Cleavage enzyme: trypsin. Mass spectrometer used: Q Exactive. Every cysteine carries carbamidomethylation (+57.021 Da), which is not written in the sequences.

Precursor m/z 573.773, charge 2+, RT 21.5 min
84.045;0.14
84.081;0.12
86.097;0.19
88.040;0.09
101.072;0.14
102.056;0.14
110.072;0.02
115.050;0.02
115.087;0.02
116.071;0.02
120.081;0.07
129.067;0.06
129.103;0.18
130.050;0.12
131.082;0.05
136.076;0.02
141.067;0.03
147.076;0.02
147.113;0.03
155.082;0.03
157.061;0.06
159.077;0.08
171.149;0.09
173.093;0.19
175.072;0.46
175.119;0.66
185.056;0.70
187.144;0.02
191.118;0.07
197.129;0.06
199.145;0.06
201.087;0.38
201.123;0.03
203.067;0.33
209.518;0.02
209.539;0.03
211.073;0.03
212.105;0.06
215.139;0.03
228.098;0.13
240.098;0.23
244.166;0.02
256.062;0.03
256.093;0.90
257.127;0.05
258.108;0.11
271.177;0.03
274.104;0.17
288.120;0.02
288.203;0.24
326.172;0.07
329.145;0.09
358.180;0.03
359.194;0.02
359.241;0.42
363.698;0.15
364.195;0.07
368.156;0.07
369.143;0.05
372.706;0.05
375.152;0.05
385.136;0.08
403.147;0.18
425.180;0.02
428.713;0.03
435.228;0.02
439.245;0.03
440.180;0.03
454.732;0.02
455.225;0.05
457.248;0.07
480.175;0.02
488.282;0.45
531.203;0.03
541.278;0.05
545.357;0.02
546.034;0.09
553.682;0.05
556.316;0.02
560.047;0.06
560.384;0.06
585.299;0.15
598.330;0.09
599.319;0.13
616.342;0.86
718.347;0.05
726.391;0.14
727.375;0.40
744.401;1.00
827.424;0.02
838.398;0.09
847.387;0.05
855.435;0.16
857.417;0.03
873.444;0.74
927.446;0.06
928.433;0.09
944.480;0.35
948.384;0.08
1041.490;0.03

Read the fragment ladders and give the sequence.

A precursor at m/z 573.773 with charge 2+ means a neutral mass of 1145.531 Da.

Reading the y ions from the C-terminus, with water plus a proton (19.018) as the start:
y1 175.119: +156.101 = R
y2 288.203: +113.084 = L/I
y3 359.241: +71.038 = A
y4 488.282: +129.041 = E
y5 616.342: +128.060 = Q
y6 744.401: +128.059 = Q
y7 873.444: +129.043 = E
y8 944.480: +71.036 = A
Spacing between the final y ion and MH+: 202.06 = a mass that would fit A + M, or D + S

From the N-terminus, the b series, with one proton (1.007) as its origin:
b2 203.067: +202.060 = a mass that would fit A + M, or D + S
b3 274.104: +71.037 = A
b4 403.147: +129.043 = E
b5 531.203: +128.056 = Q

These singly charged ions give only part of the sequence: [gap 202.060]AEQQEALR. Each L may be isoleucine.

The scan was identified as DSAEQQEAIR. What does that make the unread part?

202.060 = DS (calculated 202.059)
Calculated mass 1145.531 Da; observed 1145.531 Da.

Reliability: 99%
Peak assignments:
84.045	E-H2O immonium
86.097	L/I immonium
88.040	a1
101.072	Q immonium
102.056	E immonium
131.082	int SA-CO
141.067	int SA-H2O
159.077	int SA
173.093	int AE-CO
175.072	a2
175.119	y1
185.056	b2-H2O
201.087	int AE
203.067	b2
240.098	int EQ-H2O
256.093	b3-H2O
257.127	int QQ
258.108	int EQ
271.177	y2-NH3
274.104	b3
288.120	int SAE
288.203	y2
329.145	int AEQ
359.241	y3
363.698	y6-H2O^2
364.195	y6-NH3^2
372.706	y6^2
375.152	a4
385.136	b4-H2O
403.147	b4
428.713	y7-NH3^2
488.282	y4
531.203	b5
598.330	y5-H2O
599.319	y5-NH3
616.342	y5
726.391	y6-H2O
727.375	y6-NH3
744.401	y6
855.435	y7-H2O
873.444	y7
927.446	y8-NH3
944.480	y8